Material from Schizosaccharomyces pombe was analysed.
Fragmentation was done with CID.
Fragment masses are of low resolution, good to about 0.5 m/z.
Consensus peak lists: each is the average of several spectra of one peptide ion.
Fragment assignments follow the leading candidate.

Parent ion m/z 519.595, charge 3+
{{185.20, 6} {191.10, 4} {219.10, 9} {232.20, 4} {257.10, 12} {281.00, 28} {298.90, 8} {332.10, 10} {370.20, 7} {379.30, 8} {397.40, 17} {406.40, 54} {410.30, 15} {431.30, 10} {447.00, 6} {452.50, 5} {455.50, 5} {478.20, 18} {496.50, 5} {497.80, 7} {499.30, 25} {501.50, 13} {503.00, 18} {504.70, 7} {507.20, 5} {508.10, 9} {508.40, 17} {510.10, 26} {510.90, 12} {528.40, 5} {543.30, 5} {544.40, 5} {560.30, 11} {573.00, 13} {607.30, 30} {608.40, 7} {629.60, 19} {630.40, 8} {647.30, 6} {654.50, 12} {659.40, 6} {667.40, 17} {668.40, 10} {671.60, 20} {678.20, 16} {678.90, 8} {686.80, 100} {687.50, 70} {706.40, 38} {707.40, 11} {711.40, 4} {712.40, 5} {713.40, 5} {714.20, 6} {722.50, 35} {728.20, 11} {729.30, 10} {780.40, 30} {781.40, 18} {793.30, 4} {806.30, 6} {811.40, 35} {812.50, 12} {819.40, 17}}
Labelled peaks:
185.20,b_2
406.40,y_7²⁺
499.30,y_9²⁺
543.30,b_5-NH3
560.30,b_5
573.00,y_10²⁺
647.30,b_6
686.80,y_12²⁺
714.20,y_6
722.50,y_13²⁺
811.40,y_7
812.50,y_7 M+1
Peptide matches:
  LANNFSVPDSIDHK | 99%
Chemical formula: C68H105N19O23; Monoisotopic mass: 1555.7631 Da; Matched intensity: 31%; Cleavages seen: 7 of 13; Species: Schizosaccharomyces pombe; Stretches of unproven order: D9-K14